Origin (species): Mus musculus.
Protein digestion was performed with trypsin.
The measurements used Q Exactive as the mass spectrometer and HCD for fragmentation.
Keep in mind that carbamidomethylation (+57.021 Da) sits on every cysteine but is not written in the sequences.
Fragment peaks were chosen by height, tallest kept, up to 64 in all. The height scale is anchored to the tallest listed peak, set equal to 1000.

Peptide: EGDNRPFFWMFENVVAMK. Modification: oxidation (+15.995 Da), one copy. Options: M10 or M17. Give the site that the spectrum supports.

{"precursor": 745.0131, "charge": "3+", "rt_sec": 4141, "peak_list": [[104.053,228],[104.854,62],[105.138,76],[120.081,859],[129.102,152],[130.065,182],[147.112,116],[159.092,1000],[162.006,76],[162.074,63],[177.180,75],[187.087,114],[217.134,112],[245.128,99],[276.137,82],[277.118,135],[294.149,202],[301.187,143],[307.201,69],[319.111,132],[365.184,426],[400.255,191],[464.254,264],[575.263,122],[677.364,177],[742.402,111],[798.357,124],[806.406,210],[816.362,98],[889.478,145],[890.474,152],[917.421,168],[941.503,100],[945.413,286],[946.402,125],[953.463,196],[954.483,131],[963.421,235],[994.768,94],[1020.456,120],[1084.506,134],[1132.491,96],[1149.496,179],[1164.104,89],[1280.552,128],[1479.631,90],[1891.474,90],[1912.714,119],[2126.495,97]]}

The modification resides on M17; written in full, EGDNRPFFWMFENVVAM(ox)K. There is a fit between y3 at 365.184, y4 at 464.254 and y7 at 806.406 and M17, and none between y3 at 365.184, y4 at 464.254 and y7 at 806.406 and M10.

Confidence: confident, 99%
What each peak is: 104.053 = Imm-M; 120.081 = Imm-F; 129.102 = y1-H2O; 147.112 = y1; 159.092 = Imm-W; 217.134 = PF-CO internal; 245.128 = PF internal; 276.137 = y2-H2O; 277.118 = y2-NH3; 294.149 = y2; 301.187 = y3-CH4SO; 365.184 = y3; 400.255 = y4-CH4SO; 464.254 = y4; 575.263 = b9 2+; 677.364 = y6; 798.357 = b7-H2O; 806.406 = y7; 816.362 = b7; 889.478 = y8-CH4SO; 890.474 = y8-CH4SO isotope; 945.413 = b8-H2O; 946.402 = b8-NH3; 953.463 = y8; 963.421 = b8; 1084.506 = y9; 1132.491 = b9-NH3; 1149.496 = b9; 1280.552 = b10